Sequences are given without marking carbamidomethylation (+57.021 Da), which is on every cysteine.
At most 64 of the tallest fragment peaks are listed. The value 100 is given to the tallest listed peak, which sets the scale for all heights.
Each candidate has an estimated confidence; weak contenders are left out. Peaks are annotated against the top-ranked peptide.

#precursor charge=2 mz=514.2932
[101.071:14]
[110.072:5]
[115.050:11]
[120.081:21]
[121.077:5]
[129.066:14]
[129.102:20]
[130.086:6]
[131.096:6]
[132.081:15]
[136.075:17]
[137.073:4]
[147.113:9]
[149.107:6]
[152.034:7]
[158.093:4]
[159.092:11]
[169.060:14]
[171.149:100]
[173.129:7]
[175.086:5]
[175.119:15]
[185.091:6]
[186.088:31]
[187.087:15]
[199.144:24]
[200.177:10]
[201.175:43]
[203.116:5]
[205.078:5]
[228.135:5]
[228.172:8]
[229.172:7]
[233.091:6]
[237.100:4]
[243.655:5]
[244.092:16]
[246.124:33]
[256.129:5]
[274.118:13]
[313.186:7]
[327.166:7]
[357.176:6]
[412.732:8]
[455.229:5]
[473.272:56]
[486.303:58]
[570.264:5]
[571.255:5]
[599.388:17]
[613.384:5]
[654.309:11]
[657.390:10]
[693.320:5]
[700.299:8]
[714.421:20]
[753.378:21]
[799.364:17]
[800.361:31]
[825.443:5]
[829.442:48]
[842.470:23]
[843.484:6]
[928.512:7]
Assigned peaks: 147.113 = y1 +K, 473.272 = y5, 657.390 = y7 +AI, 829.442 = y9 +GD, 928.512 = y10 +V, 199.144 = b2 +VV, 129.102 = y1-H2O, 130.086 = y1-NH3, 228.135 = y5-H2O++, 171.149 = a2, 228.172 = a3, 244.092 = internal GDA, 256.129 = internal PSA, 327.166 = internal PSAA, 357.176 = internal GDAI
ID: VVGDAIPSAAK (confident)
Mods: none
Theoretical neutral mass: 1026.5710 Da
Share of listed intensity explained: 34%
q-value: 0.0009
Protein's organism: Physcomitrium patens

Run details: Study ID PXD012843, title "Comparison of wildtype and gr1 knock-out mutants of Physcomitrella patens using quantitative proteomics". The sample derives from Physcomitrium patens. Cleavage enzyme: trypsin. Instrument: Q Exactive (fragmentation by HCD).